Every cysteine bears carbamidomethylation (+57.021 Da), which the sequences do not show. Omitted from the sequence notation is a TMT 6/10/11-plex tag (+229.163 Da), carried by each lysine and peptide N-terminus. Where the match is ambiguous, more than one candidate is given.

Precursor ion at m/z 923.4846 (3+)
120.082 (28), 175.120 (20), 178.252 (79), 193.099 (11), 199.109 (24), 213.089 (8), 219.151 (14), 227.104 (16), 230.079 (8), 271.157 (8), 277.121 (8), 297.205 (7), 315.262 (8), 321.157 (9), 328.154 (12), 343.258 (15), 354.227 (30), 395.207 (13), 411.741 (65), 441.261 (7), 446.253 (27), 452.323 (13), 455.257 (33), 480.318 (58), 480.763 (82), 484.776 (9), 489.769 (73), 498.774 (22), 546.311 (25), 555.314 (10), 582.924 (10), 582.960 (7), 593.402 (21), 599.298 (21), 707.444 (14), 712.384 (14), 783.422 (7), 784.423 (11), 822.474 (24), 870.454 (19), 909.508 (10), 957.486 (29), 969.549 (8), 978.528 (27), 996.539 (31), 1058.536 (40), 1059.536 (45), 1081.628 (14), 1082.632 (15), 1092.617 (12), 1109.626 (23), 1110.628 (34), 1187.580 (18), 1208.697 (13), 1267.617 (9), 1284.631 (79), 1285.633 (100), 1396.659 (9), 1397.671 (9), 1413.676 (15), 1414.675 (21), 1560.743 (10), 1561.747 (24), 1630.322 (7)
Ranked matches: {"LHLNDSSLVFEPETSSALGFGYR": "almost certain"}
Modified residues: only the fixed ones | Formula: C122[13C]4H191N30[15N]O39 | Mass error: +10.8 ppm | Intensity explained: 78% | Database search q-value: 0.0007 | From protein: Elongation factor 4 (lepA, B8FUP2) | Residues: 321-343 | Taxon: Desulfitobacterium hafniense
Labelled peaks:
- 1285.633: y12 13C
- 1284.631: y12
- 489.769: b7-H2O++
- 411.741: b5++
- 480.318: b2
- 1059.536: y10 13C
- 1058.536: y10
- 455.257: b6++
- 996.539: b7
- 354.227: b4++
- 957.486: y9
- 120.082: imm(F)
- 446.253: b6-H2O++
- 978.528: b7-H2O
- 546.311: b8-H2O++
- 822.474: b5
- 199.109: int EP-CO
- 1109.626: b8
- 498.774: b7++
- 593.402: b3
- 1414.675: y13 13C
- 599.298: y5
- 175.120: y1
- 870.454: y8
- 1187.580: y11
- 227.104: int EP
- 1082.632: a8 13C
- 343.258: b1
- 1413.676: y13
- 707.444: b4
- 1081.628: a8
- 712.384: y6
- 395.207: y3
- 452.323: a2
- 1208.697: b9
- 328.154: int PET
- 909.508: b6
- 555.314: b8++
- 1560.743: y14
- 1397.671: y13-NH3 13C
- 1396.659: y13-NH3
- 1267.617: y12-NH3
- 321.157: y2-NH3
- 277.121: int FE
- 315.262: a1
- 230.079: int ND
- 783.422: y7
- 297.205: b3++

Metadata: Origin (species): Desulfitobacterium hafniense DCB-2. Conditions of this sample: strain: DCB-2; material: cells; extract: OFF-Gel peptide fraction; fraction: 03. Digestion of the proteins employed trypsin. Mass spectrometer: Orbitrap Fusion Lumos. Fragmentation method: HCD.